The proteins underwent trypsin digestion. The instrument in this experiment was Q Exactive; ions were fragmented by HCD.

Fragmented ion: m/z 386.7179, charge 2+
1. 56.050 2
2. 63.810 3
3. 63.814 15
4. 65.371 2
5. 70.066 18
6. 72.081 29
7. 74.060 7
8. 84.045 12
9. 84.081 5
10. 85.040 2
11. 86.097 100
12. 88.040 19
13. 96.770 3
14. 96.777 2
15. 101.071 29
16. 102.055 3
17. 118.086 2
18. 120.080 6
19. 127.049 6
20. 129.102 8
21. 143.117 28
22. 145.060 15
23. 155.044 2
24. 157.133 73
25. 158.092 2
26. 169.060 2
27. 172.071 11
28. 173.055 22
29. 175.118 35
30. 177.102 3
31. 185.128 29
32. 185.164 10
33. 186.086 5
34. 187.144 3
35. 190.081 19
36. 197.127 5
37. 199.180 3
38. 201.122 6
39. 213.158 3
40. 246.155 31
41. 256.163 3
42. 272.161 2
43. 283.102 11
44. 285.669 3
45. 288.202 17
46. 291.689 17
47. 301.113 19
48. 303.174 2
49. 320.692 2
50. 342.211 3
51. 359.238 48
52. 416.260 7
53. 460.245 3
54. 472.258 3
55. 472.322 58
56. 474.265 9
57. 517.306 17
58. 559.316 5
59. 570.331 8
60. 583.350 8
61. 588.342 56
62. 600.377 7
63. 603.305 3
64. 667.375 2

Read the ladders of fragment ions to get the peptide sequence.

With a charge of 2+, the precursor at m/z 386.7179 amounts to 771.421 Da as a neutral molecule.

y series, reading in from the C-terminus, initial value water plus a proton (19.018):
y1 175.118: +156.100 = R
y2 246.155: +71.037 = A
y3 359.238: +113.083 = L/I
y4 472.322: +113.084 = L/I
y5 600.377: +128.055 = Q
How far from the last y ion to MH+? 172.05 = a gap that may be D + G (this step gives no order)

The b ladder begins at 1.007 (a proton) and is read from the N-terminus:
b2 173.055: +172.048 = a gap that may be D + G (this step gives no order)
b3 301.113: +128.058 = Q

What the steps support is <172.048>QLLAR; they leave the rest open. L stands for leucine or isoleucine, which have the same mass.

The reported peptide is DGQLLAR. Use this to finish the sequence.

Gap 172.048 -> DG (172.048)
Whole peptide: calculated 771.424 Da, measured 771.421.

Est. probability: 95%
Matched peaks: 86.10 (immonium L/I), 157.13 (int LA-CO), 472.32 (y_4), 359.24 (y_3), 175.12 (y_1), 246.16 (y_2), 101.07 (immonium Q), 185.13 (int LA), 173.06 (b_2), 88.04 (a_1), 301.11 (b_3), 145.06 (a_2), 84.05 (immonium Q-NH3), 283.10 (b_3-H2O), 583.35 (y_5-NH3), 600.38 (y_5), 186.09 (int GQ), 342.21 (y_3-NH3), 158.09 (y_1-NH3), 320.69 (y_6-NH3(2+)), 155.04 (b_2-H2O)